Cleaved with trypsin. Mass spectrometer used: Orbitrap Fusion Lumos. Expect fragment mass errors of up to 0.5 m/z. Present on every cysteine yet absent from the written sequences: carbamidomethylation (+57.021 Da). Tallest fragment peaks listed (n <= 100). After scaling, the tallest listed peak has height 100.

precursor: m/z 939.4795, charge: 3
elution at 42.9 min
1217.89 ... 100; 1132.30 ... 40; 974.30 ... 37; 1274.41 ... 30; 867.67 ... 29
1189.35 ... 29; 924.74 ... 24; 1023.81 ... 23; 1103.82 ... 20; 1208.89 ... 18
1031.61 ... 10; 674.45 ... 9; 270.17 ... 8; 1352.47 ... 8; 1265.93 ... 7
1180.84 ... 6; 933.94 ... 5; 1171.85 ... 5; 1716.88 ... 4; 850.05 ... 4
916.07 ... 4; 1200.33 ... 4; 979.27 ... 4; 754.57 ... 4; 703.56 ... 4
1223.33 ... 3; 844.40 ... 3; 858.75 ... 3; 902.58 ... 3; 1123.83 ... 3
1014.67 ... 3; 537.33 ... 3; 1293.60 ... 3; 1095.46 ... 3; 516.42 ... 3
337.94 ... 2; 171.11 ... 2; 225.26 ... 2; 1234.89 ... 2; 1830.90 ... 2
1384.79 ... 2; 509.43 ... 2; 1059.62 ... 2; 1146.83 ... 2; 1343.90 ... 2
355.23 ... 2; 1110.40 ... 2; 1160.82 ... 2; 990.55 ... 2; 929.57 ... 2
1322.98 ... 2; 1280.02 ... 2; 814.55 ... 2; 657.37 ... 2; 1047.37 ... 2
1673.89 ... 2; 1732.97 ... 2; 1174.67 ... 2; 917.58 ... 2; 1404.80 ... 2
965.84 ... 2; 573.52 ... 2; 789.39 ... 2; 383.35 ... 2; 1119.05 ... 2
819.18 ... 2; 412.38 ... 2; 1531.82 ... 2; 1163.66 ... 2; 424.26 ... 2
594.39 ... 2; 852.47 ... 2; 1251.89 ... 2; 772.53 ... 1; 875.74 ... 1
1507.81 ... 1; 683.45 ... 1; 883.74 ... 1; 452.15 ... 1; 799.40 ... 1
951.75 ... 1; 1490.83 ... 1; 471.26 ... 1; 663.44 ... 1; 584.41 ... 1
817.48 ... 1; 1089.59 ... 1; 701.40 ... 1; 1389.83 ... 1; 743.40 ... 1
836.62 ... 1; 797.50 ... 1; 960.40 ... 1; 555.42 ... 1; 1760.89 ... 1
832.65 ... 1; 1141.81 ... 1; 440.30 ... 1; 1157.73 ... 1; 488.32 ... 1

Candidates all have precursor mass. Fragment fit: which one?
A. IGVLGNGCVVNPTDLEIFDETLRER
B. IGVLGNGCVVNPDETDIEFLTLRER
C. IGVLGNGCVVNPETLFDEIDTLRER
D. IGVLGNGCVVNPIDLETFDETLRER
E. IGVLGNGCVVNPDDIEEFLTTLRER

Answer: C
Matching the b and y ions to the spectrum gives 19 for A, 19 for B, 29 for C, 20 for D and 21 for E.

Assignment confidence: very strong
Identified fragments:
| m/z | ion |
|---|---|
| 1217.89 | y21²⁺ |
| 1132.30 | y19²⁺ |
| 974.30 | y16²⁺ |
| 1274.41 | y22²⁺ |
| 867.67 | y14²⁺ |
| 1189.35 | y20²⁺ |
| 924.74 | y15²⁺ |
| 1023.81 | y17²⁺ |
| 1103.82 | y18²⁺ |
| 1208.89 | y21-H2O²⁺ |
| 1031.61 | y8 |
| 674.45 | y5 |
| 270.17 | b3 |
| 1352.47 | y24²⁺ |
| 1716.88 | y14-NH3 |
| 850.05 | y22³⁺ |
| 902.58 | y7 |
| 537.33 | b6-NH3 |
| 1293.60 | y10 |
| 516.42 | y8²⁺ |
| 337.94 | y5²⁺ |
| 171.11 | b2 |
| 1830.90 | y15-NH3 |